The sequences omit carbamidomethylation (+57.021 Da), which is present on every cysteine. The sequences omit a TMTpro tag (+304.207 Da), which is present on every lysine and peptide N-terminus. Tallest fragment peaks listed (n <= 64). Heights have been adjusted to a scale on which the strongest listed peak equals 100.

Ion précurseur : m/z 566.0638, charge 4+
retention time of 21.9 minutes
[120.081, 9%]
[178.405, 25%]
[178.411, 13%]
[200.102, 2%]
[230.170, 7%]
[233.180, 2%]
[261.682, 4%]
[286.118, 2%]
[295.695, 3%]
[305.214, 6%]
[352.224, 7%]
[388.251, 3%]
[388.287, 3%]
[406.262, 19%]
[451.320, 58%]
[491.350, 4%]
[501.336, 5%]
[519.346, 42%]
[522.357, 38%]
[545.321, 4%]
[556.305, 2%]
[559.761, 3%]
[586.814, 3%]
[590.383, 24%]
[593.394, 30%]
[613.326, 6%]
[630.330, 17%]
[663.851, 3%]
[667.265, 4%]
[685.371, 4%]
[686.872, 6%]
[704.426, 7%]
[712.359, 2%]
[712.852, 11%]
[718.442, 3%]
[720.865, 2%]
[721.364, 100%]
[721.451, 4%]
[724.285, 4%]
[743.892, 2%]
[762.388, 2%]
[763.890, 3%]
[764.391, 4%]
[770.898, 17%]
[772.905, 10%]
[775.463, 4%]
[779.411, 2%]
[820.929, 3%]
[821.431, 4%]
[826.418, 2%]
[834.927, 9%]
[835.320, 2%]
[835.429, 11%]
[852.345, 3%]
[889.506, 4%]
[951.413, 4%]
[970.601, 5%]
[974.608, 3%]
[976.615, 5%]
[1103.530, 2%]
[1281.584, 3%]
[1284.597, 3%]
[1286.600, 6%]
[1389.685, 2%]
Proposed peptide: TIAQGNLSNTDVQAAK and a sodium ion in place of a proton (+21.982 Da), position not fixed by the fragments
Probability: 90%
From protein: Cytochrome b-c1 complex subunit 2, mitochondrial (UQCRC2, P22695) | Location: 360-375 | Species: Homo sapiens | Precursor neutral mass: 2260.226 Da
Labelled peaks:
int. AQ	200.102
y2++	261.682
intact tag	305.214
b1+	406.262
y1+	451.320
a2+	491.350
b2-H2O+	501.336
b2+	519.346
y2+	522.357
y8++	586.814
b3+	590.383
y3+	593.394
y9++	630.330
y10++	686.872
y4-NH3+	704.426
b4+	718.442
y4+	721.451
y11++	743.892
y12-NH3++	763.890
y12-NH3++ isotope	764.391
b5+	775.463
b6+	889.506

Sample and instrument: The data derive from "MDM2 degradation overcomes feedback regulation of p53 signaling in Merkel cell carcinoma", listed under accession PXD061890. Source organism: Homo sapiens. Proteins were subjected to digestion with trypsin. Acquisition details: instrument Orbitrap Fusion Lumos, fragmentation HCD.